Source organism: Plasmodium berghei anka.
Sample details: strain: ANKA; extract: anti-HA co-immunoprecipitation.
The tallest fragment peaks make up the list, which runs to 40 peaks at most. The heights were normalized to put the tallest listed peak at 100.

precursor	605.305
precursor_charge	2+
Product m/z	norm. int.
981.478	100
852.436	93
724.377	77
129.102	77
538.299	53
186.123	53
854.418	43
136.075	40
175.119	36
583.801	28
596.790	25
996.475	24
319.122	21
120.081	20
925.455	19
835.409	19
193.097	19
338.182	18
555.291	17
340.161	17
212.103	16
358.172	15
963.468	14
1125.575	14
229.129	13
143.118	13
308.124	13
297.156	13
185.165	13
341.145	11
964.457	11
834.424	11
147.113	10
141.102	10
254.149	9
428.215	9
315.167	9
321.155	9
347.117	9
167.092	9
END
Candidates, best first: not identified
Measured neutral mass: 1208.595 Da